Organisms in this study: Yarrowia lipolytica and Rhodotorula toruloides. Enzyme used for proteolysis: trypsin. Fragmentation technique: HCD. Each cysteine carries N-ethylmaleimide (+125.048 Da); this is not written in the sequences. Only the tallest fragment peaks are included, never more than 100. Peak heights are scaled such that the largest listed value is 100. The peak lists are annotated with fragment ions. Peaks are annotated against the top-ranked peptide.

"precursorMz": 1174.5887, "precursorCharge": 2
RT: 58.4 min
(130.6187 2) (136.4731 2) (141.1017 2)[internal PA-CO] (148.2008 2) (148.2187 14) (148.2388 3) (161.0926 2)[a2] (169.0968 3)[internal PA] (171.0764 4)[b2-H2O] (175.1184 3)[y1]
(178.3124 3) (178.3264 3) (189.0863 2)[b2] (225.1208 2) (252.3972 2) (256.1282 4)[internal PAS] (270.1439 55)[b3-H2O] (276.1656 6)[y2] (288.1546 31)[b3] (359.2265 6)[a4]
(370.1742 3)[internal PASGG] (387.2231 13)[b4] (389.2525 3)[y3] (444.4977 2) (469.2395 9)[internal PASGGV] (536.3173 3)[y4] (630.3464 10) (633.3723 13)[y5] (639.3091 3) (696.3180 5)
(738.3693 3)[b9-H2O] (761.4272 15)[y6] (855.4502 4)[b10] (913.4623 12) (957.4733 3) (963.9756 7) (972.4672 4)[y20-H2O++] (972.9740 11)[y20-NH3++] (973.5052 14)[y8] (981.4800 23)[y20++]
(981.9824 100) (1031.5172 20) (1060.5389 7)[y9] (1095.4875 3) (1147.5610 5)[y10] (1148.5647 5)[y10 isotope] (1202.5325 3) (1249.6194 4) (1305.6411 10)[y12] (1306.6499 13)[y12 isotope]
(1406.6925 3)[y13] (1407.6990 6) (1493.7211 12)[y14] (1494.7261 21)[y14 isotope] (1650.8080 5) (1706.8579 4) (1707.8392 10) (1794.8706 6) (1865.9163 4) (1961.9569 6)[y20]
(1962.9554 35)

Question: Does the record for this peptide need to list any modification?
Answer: Negative.

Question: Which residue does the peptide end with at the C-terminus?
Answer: Residue: arginine (R).

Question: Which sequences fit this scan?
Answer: STVVPASGGVSTGTSSPDQPFLTR
ID confidence: very high

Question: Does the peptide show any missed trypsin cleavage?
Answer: No, none.

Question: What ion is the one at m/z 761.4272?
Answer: That peak, m/z 761.4272, is y6: the last 6 residues (QPFLTR), charge 1+.

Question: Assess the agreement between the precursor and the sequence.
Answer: The computed m/z is 1174.5901; the error is therefore -1.2 ppm.

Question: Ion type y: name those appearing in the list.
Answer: y1, y2, y3, y4, y5, y6, y8, y9, y10, y12, y13, y14 and y20.